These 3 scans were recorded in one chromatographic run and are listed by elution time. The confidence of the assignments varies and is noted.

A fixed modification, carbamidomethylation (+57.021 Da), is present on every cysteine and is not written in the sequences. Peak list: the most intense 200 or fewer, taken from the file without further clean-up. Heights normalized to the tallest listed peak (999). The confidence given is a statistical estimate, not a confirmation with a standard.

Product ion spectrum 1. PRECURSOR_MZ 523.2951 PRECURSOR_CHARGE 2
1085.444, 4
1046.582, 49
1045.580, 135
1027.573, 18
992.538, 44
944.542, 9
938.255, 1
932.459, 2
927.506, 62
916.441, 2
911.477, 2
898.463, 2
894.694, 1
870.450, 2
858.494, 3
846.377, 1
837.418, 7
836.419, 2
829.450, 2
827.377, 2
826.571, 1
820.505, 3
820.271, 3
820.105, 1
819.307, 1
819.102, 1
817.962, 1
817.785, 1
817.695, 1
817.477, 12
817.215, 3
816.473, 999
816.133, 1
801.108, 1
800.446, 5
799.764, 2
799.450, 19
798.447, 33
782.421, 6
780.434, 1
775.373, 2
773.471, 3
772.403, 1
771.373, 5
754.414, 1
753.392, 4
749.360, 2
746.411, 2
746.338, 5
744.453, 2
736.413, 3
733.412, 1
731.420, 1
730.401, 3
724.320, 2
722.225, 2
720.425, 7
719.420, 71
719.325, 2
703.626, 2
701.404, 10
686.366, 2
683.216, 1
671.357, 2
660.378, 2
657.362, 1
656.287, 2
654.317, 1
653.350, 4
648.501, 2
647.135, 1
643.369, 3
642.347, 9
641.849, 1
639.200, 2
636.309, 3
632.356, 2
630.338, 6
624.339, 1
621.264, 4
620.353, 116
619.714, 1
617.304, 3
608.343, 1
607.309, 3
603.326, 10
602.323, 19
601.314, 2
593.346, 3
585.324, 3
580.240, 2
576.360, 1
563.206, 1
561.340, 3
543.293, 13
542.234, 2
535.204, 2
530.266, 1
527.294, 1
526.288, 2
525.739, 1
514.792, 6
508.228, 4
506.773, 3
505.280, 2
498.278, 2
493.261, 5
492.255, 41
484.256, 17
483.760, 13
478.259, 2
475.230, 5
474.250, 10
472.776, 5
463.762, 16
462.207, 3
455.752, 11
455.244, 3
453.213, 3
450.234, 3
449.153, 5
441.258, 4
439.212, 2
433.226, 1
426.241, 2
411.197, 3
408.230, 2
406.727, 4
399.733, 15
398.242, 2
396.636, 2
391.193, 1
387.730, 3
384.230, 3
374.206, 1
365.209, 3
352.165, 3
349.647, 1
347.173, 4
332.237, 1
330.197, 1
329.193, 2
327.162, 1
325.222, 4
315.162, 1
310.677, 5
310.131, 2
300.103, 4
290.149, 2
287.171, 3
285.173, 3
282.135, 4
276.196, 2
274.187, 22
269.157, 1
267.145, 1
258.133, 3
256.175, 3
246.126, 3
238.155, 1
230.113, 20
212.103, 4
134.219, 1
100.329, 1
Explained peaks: none
Peptide: unassigned
Neutral mass: 1044.576 Da

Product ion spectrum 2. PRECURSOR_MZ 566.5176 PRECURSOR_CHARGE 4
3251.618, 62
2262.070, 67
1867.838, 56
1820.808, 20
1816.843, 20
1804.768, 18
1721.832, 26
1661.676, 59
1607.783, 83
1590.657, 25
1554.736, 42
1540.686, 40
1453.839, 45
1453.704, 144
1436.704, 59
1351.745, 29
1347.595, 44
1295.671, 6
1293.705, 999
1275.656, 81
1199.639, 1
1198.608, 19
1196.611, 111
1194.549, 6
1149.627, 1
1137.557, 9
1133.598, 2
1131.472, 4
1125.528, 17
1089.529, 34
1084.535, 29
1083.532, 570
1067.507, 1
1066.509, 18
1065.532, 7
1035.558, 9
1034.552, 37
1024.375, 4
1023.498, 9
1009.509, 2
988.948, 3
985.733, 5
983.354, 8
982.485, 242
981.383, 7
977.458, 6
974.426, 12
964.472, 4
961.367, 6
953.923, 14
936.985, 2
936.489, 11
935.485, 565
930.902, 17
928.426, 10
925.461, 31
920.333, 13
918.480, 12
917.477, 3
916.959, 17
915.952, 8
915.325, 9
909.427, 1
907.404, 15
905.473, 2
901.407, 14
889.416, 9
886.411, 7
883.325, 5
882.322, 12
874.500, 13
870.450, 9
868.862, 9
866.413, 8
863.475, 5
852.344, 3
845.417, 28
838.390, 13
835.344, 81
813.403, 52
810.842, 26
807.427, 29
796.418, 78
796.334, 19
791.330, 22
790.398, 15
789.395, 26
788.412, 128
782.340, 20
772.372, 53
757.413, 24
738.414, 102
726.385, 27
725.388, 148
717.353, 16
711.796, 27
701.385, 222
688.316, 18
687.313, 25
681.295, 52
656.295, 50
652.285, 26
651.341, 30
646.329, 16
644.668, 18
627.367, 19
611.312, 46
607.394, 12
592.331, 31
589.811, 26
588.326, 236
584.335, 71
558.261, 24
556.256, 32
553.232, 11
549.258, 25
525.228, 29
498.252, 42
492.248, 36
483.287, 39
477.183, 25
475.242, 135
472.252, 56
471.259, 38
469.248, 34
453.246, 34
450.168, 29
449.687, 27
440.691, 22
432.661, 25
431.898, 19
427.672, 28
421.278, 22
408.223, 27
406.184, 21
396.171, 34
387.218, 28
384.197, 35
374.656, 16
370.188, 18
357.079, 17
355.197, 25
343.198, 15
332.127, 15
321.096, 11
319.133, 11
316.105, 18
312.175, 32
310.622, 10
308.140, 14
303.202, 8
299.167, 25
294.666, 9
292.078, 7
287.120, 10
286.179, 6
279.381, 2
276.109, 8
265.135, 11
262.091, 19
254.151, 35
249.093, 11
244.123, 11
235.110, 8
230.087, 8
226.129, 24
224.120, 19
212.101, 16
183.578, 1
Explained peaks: none
Peptide: no reliable match
Neutral mass: 2262.041 Da

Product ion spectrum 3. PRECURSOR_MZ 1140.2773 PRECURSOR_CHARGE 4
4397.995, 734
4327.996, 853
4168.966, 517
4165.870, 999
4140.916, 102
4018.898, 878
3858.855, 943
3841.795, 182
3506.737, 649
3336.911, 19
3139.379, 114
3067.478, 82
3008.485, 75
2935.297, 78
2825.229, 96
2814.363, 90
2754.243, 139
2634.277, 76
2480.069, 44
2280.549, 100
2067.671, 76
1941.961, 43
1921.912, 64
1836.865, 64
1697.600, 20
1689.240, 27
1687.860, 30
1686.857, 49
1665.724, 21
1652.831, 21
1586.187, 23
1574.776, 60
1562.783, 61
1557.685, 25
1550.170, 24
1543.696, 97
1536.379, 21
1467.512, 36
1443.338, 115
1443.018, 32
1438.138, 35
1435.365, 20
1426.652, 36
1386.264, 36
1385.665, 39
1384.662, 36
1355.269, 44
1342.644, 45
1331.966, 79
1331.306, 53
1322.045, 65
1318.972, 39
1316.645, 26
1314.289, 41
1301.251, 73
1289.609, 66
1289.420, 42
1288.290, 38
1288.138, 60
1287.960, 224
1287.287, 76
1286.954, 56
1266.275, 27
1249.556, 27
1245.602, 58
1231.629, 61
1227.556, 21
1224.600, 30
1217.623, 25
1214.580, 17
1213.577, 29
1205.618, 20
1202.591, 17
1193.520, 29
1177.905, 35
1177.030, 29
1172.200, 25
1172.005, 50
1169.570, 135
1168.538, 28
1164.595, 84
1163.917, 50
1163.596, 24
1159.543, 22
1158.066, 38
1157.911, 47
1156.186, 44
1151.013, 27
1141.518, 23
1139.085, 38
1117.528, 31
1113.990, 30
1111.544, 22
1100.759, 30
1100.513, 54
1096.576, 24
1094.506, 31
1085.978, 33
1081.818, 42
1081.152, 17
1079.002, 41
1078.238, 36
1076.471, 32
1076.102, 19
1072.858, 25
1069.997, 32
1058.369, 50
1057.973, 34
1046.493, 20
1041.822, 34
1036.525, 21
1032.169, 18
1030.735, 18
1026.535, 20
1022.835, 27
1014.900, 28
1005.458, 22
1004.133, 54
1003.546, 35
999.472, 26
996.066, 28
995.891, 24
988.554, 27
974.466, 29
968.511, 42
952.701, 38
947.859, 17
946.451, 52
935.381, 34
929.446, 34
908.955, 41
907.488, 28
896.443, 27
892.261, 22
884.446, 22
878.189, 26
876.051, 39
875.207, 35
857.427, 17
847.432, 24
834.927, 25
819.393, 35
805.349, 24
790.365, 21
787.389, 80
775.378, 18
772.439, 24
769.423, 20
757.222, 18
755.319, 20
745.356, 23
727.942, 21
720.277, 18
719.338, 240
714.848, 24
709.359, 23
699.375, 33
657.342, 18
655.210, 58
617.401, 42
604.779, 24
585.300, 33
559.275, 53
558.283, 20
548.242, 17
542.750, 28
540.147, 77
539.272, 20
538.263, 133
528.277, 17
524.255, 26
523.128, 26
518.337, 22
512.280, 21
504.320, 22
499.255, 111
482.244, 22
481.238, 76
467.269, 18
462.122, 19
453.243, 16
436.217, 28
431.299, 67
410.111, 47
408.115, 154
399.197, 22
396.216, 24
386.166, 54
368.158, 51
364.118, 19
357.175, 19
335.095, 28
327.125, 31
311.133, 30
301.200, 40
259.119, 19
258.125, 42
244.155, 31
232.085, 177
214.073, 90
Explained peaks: none
Peptide: no confident match
Neutral mass: 4557.080 Da

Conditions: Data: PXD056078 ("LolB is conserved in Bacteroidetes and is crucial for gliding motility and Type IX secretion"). Species sampled: Flavobacterium johnsoniae. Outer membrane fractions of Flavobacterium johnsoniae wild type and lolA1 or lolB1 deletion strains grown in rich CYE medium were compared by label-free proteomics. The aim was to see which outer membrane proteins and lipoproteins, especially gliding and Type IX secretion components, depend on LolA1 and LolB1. The proteins were cleaved with trypsin. Instrument = timsTOF Pro.